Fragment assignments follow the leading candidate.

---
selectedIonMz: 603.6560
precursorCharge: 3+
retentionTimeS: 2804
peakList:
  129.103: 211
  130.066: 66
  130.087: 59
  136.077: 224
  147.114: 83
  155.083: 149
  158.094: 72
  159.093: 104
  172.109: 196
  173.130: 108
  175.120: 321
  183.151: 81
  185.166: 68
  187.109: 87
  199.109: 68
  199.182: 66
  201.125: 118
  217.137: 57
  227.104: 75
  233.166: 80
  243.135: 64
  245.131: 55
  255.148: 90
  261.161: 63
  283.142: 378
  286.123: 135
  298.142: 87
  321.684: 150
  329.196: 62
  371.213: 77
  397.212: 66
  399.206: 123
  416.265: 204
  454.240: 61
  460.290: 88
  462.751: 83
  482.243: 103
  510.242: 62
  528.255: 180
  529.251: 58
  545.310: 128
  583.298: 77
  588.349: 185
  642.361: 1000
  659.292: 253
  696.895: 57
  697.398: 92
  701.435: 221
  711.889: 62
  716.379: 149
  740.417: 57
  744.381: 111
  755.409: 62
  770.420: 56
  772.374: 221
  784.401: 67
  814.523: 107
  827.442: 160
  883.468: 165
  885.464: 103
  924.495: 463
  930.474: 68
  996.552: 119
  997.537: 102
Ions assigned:
175.120 y1
416.265 y4
545.310 y5
642.361 y6
321.684 y6++
770.420 y7
827.442 y8
924.495 y9
462.751 y9++
155.083 b2
286.123 b3
399.206 b4
528.255 b5
659.292 b6
772.374 b7
885.464 b8
158.094 y1-NH3
454.240 y9-NH3++
510.242 b5-H2O
371.213 a4
744.381 a7
199.109 internal PE-CO
227.104 internal PE
243.135 internal LE
283.142 internal PGQ
298.142 internal PEA
397.212 internal PEAV
Top hit: PGMLEMLLPGQPEAVAR (firm, 99%)
PTMs: none
Elemental formula: C79H133N21O23S2
Mass error: +7.6 ppm
Share of listed intensity explained: 57%
Cleavages seen: 13 of 16
Protein match: Glutathione synthetase (GSS, P48637)
Species: Homo sapiens
Precursor neutral mass: 1807.946 Da
Order taken from the database: P1-G2, A14-A16

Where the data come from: organism=Homo sapiens. Experimental condition: material: lens fiber cells; extract: urea-insoluble fraction. Digestion: trypsin. Instrument: Q Exactive; fragmentation: HCD.